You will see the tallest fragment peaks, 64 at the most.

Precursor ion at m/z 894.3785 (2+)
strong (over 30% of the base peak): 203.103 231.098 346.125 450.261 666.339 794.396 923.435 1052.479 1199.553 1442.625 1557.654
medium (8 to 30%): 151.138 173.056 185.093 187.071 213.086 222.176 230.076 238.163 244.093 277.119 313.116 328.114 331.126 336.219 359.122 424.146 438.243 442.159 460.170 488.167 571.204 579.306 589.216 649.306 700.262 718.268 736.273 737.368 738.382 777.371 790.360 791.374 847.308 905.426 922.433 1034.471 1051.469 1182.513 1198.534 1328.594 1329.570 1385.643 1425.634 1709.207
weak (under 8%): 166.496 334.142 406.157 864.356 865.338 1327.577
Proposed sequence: TEDGGEFEEGASENNAK[Label:2H(4)] (prob. 99%)
Mods: a SILAC label on K17 | Calculated mass: 1786.7431 Da | Explained intensity: 84% | Backbone bonds with an ion: 14 of 16 | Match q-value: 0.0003 | Taxon: Homo sapiens | Neutral mass: 1786.742 Da | Residues the ladder does not order: T1-E2
Matched peaks: 151.138 (y1), 173.056 (DG internal), 187.071 (GE internal), 203.103 (a2), 213.086 (b2-H2O), 222.176 (y2), 230.076 (DGG internal), 231.098 (b2), 244.093 (EN internal), 277.119 (EF internal), 313.116 (SEN-H2O internal), 328.114 (b3-H2O), 331.126 (SEN internal), 334.142 (GEF internal), 336.219 (y3), 346.125 (b3), 359.122 (EDGG internal), 442.159 (b5-H2O), 450.261 (y4), 460.170 (b5), 571.204 (b6-H2O), 579.306 (y5), 589.216 (b6), 649.306 (y6-NH3), 666.339 (y6), 718.268 (b7-H2O), 736.273 (b7), 737.368 (y7), 777.371 (y8-NH3), 794.396 (y8), 847.308 (b8-H2O), 905.426 (y9-H2O), 923.435 (y9), 1034.471 (y10-H2O), 1052.479 (y10), 1182.513 (y11-NH3), 1199.553 (y11), 1328.594 (y12), 1442.625 (y14), 1557.654 (y15)

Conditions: In terms of species, the sample is from Homo sapiens. Sample details: strain: HAP1; material: cells; dose: 5 µM; time: 4 hours; extract: diGly (ubiquitin remnant) peptide enrichment. Cleaved with trypsin. The fragmentation method was HCD, and the measurements were made on Q Exactive Plus.